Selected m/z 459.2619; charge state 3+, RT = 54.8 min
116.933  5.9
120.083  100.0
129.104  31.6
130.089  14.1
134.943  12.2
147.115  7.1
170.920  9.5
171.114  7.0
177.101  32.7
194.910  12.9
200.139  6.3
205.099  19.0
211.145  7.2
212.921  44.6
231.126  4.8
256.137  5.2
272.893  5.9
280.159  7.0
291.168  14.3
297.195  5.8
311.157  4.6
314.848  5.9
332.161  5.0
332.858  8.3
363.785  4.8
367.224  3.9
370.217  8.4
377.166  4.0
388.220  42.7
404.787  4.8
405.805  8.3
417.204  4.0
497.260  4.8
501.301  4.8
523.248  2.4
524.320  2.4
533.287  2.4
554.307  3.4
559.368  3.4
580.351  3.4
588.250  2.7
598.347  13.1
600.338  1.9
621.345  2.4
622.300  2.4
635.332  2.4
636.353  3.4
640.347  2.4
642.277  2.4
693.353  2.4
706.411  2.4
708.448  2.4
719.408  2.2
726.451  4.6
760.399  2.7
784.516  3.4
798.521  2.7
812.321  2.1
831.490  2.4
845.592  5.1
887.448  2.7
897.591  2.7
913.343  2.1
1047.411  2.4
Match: GFFGAVAKPLPSGK (99%)
Theoretical neutral mass: 1374.7660 Da
Error: -1.5 ppm
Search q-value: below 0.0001
Fragment matches: 147.115 y(1); 291.168 y(3); 388.220 y(4); 501.301 y(5); 598.347 y(6); 726.451 y(7); 205.099 b(2); 129.104 y(1)-18; 580.351 y(6)-18; 708.448 y(7)-18; 177.101 a(2); 171.114 internal AV; 200.139 internal AK; 211.145 internal PL; 297.195 internal AKP; 120.083 imm(F)

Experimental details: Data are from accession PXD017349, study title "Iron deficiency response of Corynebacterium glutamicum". Taxonomy: Corynebacterium glutamicum ATCC 13032. Recorded for this sample: strain: ATCC 13032; genotype: wild type; material: cells; medium: glucose minimal medium; time: late exponential phase; treatment: regular iron; dose: 36 µM iron. The peptides result from digestion with trypsin. The instrument in this experiment was TripleTOF 6600.